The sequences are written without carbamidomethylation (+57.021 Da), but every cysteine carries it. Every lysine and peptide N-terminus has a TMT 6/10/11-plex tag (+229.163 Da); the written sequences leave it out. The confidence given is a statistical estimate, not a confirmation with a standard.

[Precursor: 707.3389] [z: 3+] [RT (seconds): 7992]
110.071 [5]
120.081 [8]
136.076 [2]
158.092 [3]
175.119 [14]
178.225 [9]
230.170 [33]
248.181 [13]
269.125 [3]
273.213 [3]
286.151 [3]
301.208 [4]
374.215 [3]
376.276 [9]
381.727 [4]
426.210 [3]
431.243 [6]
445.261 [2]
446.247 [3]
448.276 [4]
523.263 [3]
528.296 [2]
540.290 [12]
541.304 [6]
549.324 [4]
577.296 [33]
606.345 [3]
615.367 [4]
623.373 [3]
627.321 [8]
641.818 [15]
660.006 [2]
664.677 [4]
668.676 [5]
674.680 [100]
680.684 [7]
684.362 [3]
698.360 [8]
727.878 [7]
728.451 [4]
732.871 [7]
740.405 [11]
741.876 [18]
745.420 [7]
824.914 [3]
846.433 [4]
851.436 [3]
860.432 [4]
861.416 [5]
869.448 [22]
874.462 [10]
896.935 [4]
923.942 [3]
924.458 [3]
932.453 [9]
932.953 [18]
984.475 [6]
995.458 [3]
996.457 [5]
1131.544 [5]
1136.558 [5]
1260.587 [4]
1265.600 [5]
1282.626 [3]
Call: AFTGREFDELSPS[+79.9663]AQR
Certainty: fair
Also possible: AFTGREFDELS[+79.9663]PSAQR (speculative)
Same sequence; the site is what is uncertain.
Source protein: Sarcoplasmic/endoplasmic reticulum calcium ATPase 2 (Atp2a2, O55143) | Species: Mus musculus
Fragment annotation under the best match: Imm-F at 120.081 | y1-NH3 at 158.092 | y1 at 175.119 | whole tag at 230.170 | a1 at 273.213 | y2-NH3 at 286.151 | b1 at 301.208 | y3 at 374.215 | b5++ at 381.727 | b6++ at 446.247 | b2 at 448.276 | y5-H3PO4 at 540.290 | b3 at 549.324 | b8++ at 577.296 | b4 at 606.345 | y6-H3PO4 at 627.321 | b9++ at 641.818 | precursor-H3PO4+++ at 674.680 | b10++ at 698.360 | b11-H2O++ at 732.871 | y7-H3PO4 at 740.405 | b11++ at 741.876 | b5-NH3 at 745.420 | b13-H3PO4++ at 824.914 | b14-H3PO4++ at 860.432 | y15-H3PO4++ at 861.416 | y8-H3PO4 at 869.448 | b6-NH3 at 874.462 | b15-H3PO4++ at 924.458 | y9-H3PO4 at 984.475 | y10-H3PO4 at 1131.544 | b8-NH3 at 1136.558 | y11-H3PO4 at 1260.587 | b9-NH3 at 1265.600 | b9 at 1282.626

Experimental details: The sample is from Mus musculus. Phosphoproteomic comparison of IRE1 knockout mouse embryonic fibroblasts with knockout cells re-expressing HA-tagged IRE1, grown in 25 mM glucose medium. Biological replicates of both genotypes were TMT-labelled, pooled and analysed in a single multiplexed run after phosphopeptide enrichment. The sample: strain: mouse embryonic fibroblasts; material: cells; medium: 25 mM glucose medium; extract: Fe-NTA phosphopeptide enrichment; mixed genotypes: IRE1 knockout and IRE1 knockout with IRE1-HA re-expression. Enzymatic digestion was performed using trypsin. Tandem mass spectra were obtained on Orbitrap Fusion Lumos by means of HCD fragmentation.